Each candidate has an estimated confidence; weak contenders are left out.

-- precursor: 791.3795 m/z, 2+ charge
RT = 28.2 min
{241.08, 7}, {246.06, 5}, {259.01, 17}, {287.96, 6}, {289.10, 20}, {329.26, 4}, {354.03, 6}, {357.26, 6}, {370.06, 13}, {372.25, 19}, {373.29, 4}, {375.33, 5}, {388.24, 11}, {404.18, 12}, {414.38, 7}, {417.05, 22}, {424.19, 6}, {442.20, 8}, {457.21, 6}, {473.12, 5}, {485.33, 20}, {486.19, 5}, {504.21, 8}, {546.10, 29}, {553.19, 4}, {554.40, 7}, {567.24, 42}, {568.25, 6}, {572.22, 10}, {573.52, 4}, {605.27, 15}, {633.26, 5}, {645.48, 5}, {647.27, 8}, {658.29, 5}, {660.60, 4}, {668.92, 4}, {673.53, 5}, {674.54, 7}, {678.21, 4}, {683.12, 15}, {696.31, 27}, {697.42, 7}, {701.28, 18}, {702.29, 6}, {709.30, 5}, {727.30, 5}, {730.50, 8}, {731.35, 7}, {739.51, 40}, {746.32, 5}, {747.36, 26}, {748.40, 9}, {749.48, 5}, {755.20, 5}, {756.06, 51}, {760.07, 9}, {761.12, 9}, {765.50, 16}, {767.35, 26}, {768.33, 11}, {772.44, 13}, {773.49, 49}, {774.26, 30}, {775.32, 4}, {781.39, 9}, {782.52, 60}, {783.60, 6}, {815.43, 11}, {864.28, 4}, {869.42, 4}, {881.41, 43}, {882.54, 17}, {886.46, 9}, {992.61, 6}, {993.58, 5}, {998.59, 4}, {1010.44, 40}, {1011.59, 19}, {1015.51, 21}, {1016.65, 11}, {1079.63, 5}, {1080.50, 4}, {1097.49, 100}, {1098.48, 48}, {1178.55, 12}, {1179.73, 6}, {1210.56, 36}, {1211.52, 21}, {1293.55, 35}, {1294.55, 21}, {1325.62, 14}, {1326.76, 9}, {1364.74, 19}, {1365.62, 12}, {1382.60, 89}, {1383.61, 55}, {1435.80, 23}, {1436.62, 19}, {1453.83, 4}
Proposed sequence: AKGDLSENAEYDAAK 99%
Explained intensity: 62%
Bond coverage: 12 of 14
Observed mass: 1580.744 Da
Fragment annotation:
| m/z | ion |
|---|---|
| 289.10 | y3 |
| 372.25 | b4 |
| 373.29 | b4 iso1 |
| 404.18 | y4 |
| 457.21 | a5 |
| 485.33 | b5 |
| 486.19 | b5 iso1 |
| 554.40 | b6-H2O |
| 567.24 | y5 |
| 568.25 | y5 iso1 |
| 572.22 | b6 |
| 647.27 | b12++ |
| 678.21 | y6-H2O |
| 696.31 | y6 |
| 697.42 | y6 iso1 |
| 701.28 | b7 |
| 702.29 | b7 iso1 |
| 756.06 | y14++ |
| 767.35 | y7 |
| 768.33 | y7 iso1 |
| 782.52 | precursor-H2O++ |
| 815.43 | b8 |
| 864.28 | y8-NH3 |
| 869.42 | b9-NH3 |
| 881.41 | y8 |
| 882.54 | y8 iso1 |
| 886.46 | b9 |
| 1010.44 | y9 |
| 1011.59 | y9 iso1 |
| 1015.51 | b10 |
| 1016.65 | b10 iso1 |
| 1097.49 | y10 |
| 1098.48 | y10 iso1 |
| 1178.55 | b11 |
| 1179.73 | b11 iso1 |
| 1210.56 | y11 |
| 1211.52 | y11 iso1 |
| 1293.55 | b12 |
| 1294.55 | b12 iso1 |
| 1325.62 | y12 |
| 1326.76 | y12 iso1 |
| 1382.60 | y13 |
| 1383.61 | y13 iso1 |

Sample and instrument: Sampled organism(s): Acidithiobacillus caldus. Reference proteome of the acidophilic sulfur-oxidising bacterium Acidithiobacillus caldus grown axenically in continuous culture, part of a biomining project studying planktonic and biofilm cells of single and mixed acidophile cultures on chalcopyrite. Sample conditions: strain: DSM 8584; genome: GCF_000175575.2; setting: axenic continuous culture, 38 °C; medium: Mackintosh basal salt medium with 5 mM potassium tetrathionate, pH 2.0. The protease used was trypsin. Recorded with CID fragmentation (instrument: LTQ Orbitrap Elite). MS2 resolution: low (0.5 m/z tolerance).